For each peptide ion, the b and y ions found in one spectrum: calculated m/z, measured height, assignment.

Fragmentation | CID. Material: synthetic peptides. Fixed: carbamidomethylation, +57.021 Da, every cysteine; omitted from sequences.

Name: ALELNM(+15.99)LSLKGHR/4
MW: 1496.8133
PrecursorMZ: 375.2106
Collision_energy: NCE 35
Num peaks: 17
175.119 93 y1
185.128 325 b2
249.151 23 y4++
305.693 46 y5++
314.171 46 b3
319.848 70 y8+++
349.209 302 y6++
357.862 232 y9+++
405.751 488 y7++
427.255 720 b4
438.571 999 y11+++
476.266 186 y12+++
479.269 116 y8++
536.290 93 y9++
541.298 46 b5
592.832 23 y10++
688.333 46 b6

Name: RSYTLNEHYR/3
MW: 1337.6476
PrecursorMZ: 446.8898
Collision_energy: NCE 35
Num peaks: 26
175.119 141 y1
204.106 33 b3++
238.124 369 y3++
244.140 65 b2
254.629 54 b4++
302.646 109 y4++
311.171 22 b5++
338.182 836 y2
359.667 500 y5++
368.193 43 b6++
407.204 239 b3
416.209 130 y6++
432.714 163 b7++
466.733 22 y7++
475.241 847 y3
501.244 358 b8++
508.251 999 b4
548.265 22 y8++
582.775 54 b9++
591.781 98 y9++
604.284 565 y4
621.336 662 b5
718.327 684 y5
735.378 304 b6
831.411 43 y6
864.421 195 b7

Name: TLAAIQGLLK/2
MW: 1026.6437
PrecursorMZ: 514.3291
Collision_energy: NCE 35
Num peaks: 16
215.139 310 b2
260.197 80 y2
286.176 150 b3
357.213 110 b4
373.281 10 y3
407.263 90 y8++
430.302 160 y4
463.805 20 y9++
470.297 100 b5
558.361 190 y5
598.356 80 b6
671.445 230 y6
742.482 250 y7
768.461 80 b8
813.519 999 y8
881.545 70 b9

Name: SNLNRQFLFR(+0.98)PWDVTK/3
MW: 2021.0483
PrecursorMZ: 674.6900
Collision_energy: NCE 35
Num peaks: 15
248.160 20 y2
347.229 80 y3
581.816 30 y9++
585.310 10 b5
639.341 60 b10++
648.335 10 y5
655.351 80 y10++
719.380 10 y11++
745.388 40 y6
780.907 20 b12++
838.421 999 b13++
887.955 310 b14++
902.473 20 y7
910.994 10 y14++
938.479 310 b15++

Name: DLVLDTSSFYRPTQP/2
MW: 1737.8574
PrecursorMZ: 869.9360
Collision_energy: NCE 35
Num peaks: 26
328.187 40 b3
441.271 20 b4
442.230 230 y4
556.298 10 b5
598.331 330 y5
649.325 30 b11++
657.345 30 b6
697.851 20 b12++
706.346 30 y12++
744.377 30 b7
748.375 20 b13++
755.880 70 y13++
761.394 170 y6
812.404 999 b14++
831.409 30 b8
908.462 60 y7
978.478 70 b9
995.495 60 y8
1082.526 30 y9
1141.541 210 b10
1183.574 40 y10
1297.642 569 b11
1298.601 460 y11
1411.685 20 y12
1495.743 30 b13
1623.801 20 b14

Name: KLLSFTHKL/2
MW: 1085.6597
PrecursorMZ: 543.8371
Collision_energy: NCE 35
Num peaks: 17
242.186 60 b2
260.197 140 y2
355.270 60 b3
397.256 80 y3
414.242 30 b7++
423.248 30 y7++
442.302 40 b4
478.290 999 b8++
479.790 100 y8++
498.303 80 y4
589.371 40 b5
645.372 70 y5
690.419 20 b6
732.404 210 y6
827.477 350 b7
845.488 350 y7
958.572 240 y8